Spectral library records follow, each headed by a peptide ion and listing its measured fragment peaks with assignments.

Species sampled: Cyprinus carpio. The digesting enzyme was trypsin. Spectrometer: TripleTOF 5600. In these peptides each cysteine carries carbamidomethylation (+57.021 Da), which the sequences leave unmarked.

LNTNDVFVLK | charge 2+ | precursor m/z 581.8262
120.081,9 (immonium F)
129.102,12 (y1-H2O)
136.073,5
147.114,4 (y1)
157.101,3
157.131,10
183.112,10
185.164,5
191.116,3
211.107,12 (b2-NH3)
216.099,5 (internal NT)
228.134,15 (b2)
247.146,10 (internal VF)
260.194,27 (y2)
267.110,6
329.146,14 (internal NDV)
329.180,8 (b3)
331.126,13 (internal TND)
359.267,19 (y3)
362.166,8
377.144,7
402.294,7
430.191,6 (internal TNDV)
445.173,6
461.242,6 (internal DVFV)
468.270,6 (y8++)
476.216,7 (internal NDVF)
506.335,40 (y4)
515.283,6
516.281,21 (y9-H2O++)
517.310,9
524.201,8
541.807,38
542.333,6
564.314,7
572.825,8 (precursor-H2O++)
577.256,8
602.331,7
605.409,24 (y5)
630.388,11
640.284,6 (b6-NH3)
657.264,6
659.302,10
676.312,5
720.436,34 (y6)
723.393,7
765.905,4
777.463,8
817.443,8 (y7-NH3)
834.470,49 (y7)
860.449,5
864.484,35
869.392,4
917.497,8 (y8-H2O)
935.523,100 (y8)
945.483,4
947.492,3
970.547,5
1015.554,4
1032.510,9
1032.581,7
1049.562,36 (y9)
1060.544,5
1316.734,7
Est. probability: 0.99

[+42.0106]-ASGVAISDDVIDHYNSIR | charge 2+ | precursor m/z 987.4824
129.104,6
175.118,4 (y1)
213.159,4 (internal VI)
240.099,16 (b3-H2O)
244.129,8 (internal SGV)
253.091,6 (internal DH)
258.110,31 (b3)
272.132,4
288.202,4 (y2)
302.136,4
311.166,10
315.162,8
329.182,27 (a4)
357.175,55 (b4)
399.186,4
417.165,6
428.211,67 (b5)
453.245,4
489.283,8 (y4)
512.226,4
541.291,9 (b6)
541.324,6
589.267,4
610.327,4 (b7-H2O)
637.290,4
652.332,12 (y5)
652.380,4
673.384,5
694.364,4
717.348,8 (y12++)
730.301,4
772.361,4 (y6-NH3)
782.336,4
789.398,67 (y6)
809.398,8 (y14++)
840.345,4
867.388,4
904.431,21 (y7)
907.472,4
960.435,4
1017.498,18 (y8)
1017.572,4
1040.560,10
1116.578,15 (y9)
1146.453,4
1148.592,6
1173.655,4
1192.586,4
1201.523,4
1231.586,14 (y10)
1252.607,4
1259.541,4
1277.768,4
1322.588,4
1326.672,4
1346.629,24 (y11)
1415.737,4
1416.620,8 (y12-NH3)
1433.680,100 (y12)
1546.739,26 (y13)
1599.719,8 (b15)
1617.729,14
1617.818,24 (y14)
1956.042,4
Est. probability: 0.99

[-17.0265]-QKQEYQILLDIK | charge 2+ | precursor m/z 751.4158
120.087,18
129.106,65
130.056,18
130.089,18 (y1-NH3)
171.096,36
175.126,18
183.152,56
222.120,36 (b2-H2O)
240.133,56 (b2)
242.151,27
260.196,75 (y2)
333.162,27
342.201,36 (internal LLD)
351.159,19
353.236,19
375.218,74 (y3)
383.248,27
421.181,19
488.306,48 (y4)
490.267,27
497.235,28 (b4)
518.250,27
584.296,27
585.258,27
601.392,27 (y5)
602.345,27
631.331,28
632.302,37
651.356,47
671.312,27
710.366,37
714.478,46 (y6)
755.399,55
771.341,55 (b6-NH3)
842.533,46 (y7)
849.464,27
856.406,29
869.463,36
875.459,27
901.429,36 (b7)
978.485,37
978.571,27
1005.608,100 (y8)
1006.801,27
1014.536,33 (b8)
1086.617,18
1087.662,27
1091.523,37
1091.586,66
1134.597,27
1134.661,74 (y9)
1161.596,27
1242.651,47 (b10)
1244.470,19
1262.646,18
1262.731,18
1270.614,18
1301.732,37
1337.623,18
1338.705,18 (b11-NH3)
1490.742,9
1490.808,9
1781.900,10
Est. probability: 0.99